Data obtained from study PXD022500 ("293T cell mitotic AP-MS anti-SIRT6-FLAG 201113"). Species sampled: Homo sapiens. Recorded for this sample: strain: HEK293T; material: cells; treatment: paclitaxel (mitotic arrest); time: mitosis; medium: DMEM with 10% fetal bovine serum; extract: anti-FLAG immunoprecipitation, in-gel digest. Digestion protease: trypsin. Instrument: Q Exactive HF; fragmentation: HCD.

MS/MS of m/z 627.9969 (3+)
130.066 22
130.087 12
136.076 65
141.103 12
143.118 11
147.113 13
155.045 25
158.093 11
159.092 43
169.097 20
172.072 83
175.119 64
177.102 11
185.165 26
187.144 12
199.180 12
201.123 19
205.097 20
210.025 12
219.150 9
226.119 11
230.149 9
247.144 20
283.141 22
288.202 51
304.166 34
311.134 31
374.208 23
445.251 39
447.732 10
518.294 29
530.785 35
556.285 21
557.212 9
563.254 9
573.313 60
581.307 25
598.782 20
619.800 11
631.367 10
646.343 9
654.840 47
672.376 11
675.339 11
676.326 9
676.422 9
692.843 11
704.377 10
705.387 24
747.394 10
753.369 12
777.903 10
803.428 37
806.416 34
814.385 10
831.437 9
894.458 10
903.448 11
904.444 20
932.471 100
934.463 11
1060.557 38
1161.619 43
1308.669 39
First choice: GNVGFVFTKED[+57.0215]LTEIR
ID confidence: 0.85
Next best: another sequence or form (0.15)
Modified residues: carbamidomethylation on D11; Chemical formula: C84H132N22O27; Calculated mass: 1880.9632 Da; Bond coverage: 13 of 15; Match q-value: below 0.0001; Neutral mass: 1880.969 Da; Residues whose order the peaks leave open: G1-N2, T13-E14
Annotation: b2-NH3 155.045; y1-NH3 158.093; b2 172.072; y1 175.119; GF-CO internal 177.102; GF internal 205.097; FV-CO internal 219.150; TK internal 230.149; FV internal 247.144; y2 288.202; VGF internal 304.166; b4-NH3 311.134; y4 518.294; y8++ 530.785; b6-H2O 556.285; y9++ 581.307; y5 631.367; y10-NH3++ 646.343; y10++ 654.840; y11++ 704.377; y12++ 777.903; y6 803.428; y13++ 806.416; y7 932.471; y8 1060.557; y9 1161.619; y10 1308.669